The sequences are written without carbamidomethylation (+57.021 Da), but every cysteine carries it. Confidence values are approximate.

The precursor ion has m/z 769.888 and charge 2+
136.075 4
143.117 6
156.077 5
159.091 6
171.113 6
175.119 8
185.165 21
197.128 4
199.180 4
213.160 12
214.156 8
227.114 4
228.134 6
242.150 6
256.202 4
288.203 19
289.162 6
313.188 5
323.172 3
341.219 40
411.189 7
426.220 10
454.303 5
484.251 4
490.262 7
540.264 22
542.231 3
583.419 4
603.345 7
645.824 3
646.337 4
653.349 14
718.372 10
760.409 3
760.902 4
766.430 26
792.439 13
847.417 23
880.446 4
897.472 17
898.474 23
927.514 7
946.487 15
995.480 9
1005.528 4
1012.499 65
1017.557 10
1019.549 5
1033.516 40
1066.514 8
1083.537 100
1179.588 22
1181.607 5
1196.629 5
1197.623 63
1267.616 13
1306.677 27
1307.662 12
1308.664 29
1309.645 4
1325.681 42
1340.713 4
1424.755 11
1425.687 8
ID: IGTSFSVEDISDIR, secure, 99%
Calculated mass: 1537.7624 Da | Backbone bonds with an ion: 11 of 13 | Source protein: Ribosomal RNA small subunit methyltransferase NEP1 (Emg1, O35130) | Organism: Mus musculus | Neutral mass: 1537.761 Da | Order taken from the database: S4-F5, S11-D12
Interpreted peaks: {"143.12": "a2", "171.11": "b2", "175.12": "y1", "288.20": "y2", "490.26": "y4", "603.35": "y5", "718.37": "y6", "847.42": "y7", "946.49": "y8", "1033.52": "y9", "1267.62": "y11", "1425.69": "y13"}

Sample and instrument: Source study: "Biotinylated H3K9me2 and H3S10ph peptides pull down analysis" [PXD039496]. The sample under study is from Mus musculus. The sample: strain: EGFP-SSC cell line; material: spermatogonial stem cell lysate; treatment: H3S10ph peptide bait; time: 48 h differentiation co-culture; extract: biotin-streptavidin peptide pull-down, on-bead digest. Protein digestion was performed with trypsin. Acquisition was done on Orbitrap Fusion Lumos. Note that fragments of known charge are reported as if singly charged.